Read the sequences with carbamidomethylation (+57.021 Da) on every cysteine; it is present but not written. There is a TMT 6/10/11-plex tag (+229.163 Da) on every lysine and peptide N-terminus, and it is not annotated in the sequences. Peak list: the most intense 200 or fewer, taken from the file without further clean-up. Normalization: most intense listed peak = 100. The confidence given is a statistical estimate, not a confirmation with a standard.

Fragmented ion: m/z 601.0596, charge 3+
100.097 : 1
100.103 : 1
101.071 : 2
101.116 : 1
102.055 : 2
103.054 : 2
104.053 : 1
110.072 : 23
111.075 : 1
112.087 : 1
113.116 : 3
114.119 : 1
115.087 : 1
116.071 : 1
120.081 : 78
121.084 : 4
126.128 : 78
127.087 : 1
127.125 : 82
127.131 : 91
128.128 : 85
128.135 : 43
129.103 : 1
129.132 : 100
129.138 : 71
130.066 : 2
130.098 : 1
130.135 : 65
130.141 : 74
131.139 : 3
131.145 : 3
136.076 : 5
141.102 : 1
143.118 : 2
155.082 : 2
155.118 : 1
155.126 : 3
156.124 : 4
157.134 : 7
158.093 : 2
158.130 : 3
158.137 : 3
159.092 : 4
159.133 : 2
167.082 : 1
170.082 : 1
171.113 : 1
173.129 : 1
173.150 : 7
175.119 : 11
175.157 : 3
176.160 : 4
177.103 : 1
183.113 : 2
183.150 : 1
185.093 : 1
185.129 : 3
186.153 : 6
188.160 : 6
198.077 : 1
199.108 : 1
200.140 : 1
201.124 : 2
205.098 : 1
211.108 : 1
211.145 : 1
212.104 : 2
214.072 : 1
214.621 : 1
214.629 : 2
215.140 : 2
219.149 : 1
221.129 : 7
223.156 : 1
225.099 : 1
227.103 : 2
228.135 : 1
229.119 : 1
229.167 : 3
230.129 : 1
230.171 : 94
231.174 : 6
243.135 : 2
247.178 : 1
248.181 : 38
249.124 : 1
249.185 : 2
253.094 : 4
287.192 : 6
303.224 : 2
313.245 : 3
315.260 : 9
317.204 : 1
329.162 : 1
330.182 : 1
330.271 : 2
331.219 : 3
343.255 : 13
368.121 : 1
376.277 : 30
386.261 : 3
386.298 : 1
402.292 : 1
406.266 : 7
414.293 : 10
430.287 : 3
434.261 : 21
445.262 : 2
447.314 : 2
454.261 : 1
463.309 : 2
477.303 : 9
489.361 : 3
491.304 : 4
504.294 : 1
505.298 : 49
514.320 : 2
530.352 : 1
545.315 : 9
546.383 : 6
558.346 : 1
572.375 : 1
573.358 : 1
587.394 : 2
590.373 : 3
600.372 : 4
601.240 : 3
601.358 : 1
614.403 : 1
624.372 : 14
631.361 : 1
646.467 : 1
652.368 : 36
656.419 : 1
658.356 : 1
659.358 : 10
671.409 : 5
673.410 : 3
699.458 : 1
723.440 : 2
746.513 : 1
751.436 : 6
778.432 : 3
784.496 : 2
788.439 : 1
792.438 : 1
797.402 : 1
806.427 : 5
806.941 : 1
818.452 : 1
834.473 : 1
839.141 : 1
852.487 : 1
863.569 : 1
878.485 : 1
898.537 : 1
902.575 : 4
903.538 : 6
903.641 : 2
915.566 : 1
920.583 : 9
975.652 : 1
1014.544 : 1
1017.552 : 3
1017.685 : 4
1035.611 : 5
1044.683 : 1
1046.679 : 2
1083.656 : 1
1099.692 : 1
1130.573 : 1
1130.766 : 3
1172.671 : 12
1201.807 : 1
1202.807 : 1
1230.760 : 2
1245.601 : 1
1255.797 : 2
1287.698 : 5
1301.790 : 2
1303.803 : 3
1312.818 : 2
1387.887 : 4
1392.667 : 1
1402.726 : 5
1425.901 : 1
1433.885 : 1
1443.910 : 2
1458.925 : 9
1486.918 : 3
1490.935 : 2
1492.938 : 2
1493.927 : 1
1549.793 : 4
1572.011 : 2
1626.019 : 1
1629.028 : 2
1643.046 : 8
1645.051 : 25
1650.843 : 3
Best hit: IAWALNKGIK
Estimated confidence: strong, 90%
PTMs: only the fixed ones; Elemental formula: C77[13C]12H148N17[15N]3O18; Calculated mass: 1800.1594 Da; Bond coverage: 9 of 9; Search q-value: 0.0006
Annotated peaks: 376.277: y1, 489.361: y2, 546.383: y3, 903.641: y4, 1017.685: y5, 1130.766: y6, 1201.807: y7, 1387.887: y8, 1458.925: y9, 343.255: b1, 414.293: b2, 671.409: b4, 784.496: b5, 898.537: b6, 1255.797: b7, 1312.818: b8, 1425.901: b9, 315.260: a1, 386.298: a2, 572.375: a3, 159.092: imm(W), 230.171: whole tag, 126.128: reporter ion, 127.125: reporter ion, 127.131: reporter ion, 128.128: reporter ion, 128.135: reporter ion, 129.132: reporter ion, 129.138: reporter ion, 130.135: reporter ion, 130.141: reporter ion, 131.139: reporter ion, 131.145: reporter ion, 231.174: whole tag isotope, 1202.807: y7 isotope

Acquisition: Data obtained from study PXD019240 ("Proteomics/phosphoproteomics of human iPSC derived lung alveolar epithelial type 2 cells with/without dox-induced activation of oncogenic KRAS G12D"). Species sampled: Homo sapiens. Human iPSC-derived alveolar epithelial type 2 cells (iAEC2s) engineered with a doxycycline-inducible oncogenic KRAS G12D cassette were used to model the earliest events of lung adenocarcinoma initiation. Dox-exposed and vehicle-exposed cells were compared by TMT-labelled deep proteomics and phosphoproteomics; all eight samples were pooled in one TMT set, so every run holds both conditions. Conditions of this sample: strain: iPSC line with NKX2-1 GFP and SFTPC tdTomato reporters; material: iPSC-derived alveolar epithelial type 2 cells; genotype: doxycycline-inducible KRAS G12D in AAVS1; extract: whole proteome; tmt mix: doxycycline vs vehicle. The proteins were cleaved with trypsin. The instrument in this experiment was Q Exactive HF-X. Processing: isotope clusters collapsed and converted to charge 1; other peaks left as measured.